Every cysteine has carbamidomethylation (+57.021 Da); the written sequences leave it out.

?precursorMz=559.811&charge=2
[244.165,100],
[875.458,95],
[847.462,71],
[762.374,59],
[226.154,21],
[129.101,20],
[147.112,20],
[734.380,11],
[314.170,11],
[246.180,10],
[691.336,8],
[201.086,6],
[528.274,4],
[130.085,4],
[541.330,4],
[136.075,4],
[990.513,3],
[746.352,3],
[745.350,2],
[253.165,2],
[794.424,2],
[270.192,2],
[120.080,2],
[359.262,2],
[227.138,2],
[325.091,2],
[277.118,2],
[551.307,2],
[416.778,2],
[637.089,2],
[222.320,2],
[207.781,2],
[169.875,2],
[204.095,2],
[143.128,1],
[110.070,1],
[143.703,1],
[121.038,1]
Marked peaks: y1 +K at 147.112 | y2 +P at 244.165 | b2 +LR at 270.192 | b4 +EE at 528.274 | b5 +Y at 691.336 | b6 +A at 762.374 | b7 +I at 875.458 | y1-H2O at 129.101 | y1-NH3 at 130.085 | y2-H2O at 226.154 | y2-NH3 at 227.138 | b2-NH3 at 253.165 | b6-NH3 at 745.350 | a6 at 734.380 | a7 at 847.462 | Imm-Y at 136.075
First choice: LREEYAIPK (confidence 0.99)
Formula: C51H83N13O15 | Explained intensity: 87% | Bonds covered: 6 of 8 | Observed mass: 1117.607 Da | Residues the ladder does not order: L1-R2

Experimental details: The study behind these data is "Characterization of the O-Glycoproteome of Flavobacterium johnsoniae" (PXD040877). The sample originates from Flavobacterium johnsoniae UW101. The study characterises the O-glycoproteome of the gliding Bacteroidota bacterium Flavobacterium johnsoniae, identifying glycosylation sites and the major glycan structure. Cells were fractionated into membrane (cell envelope), soluble and culture fluid fractions. Each fraction was separated by SDS-PAGE into 12 bands and analysed. Experimental condition: strain: UW101; material: soluble fraction; extract: SDS-PAGE gel bands, trypsin digest. The digesting enzyme was trypsin. Instrument | Orbitrap Fusion Lumos.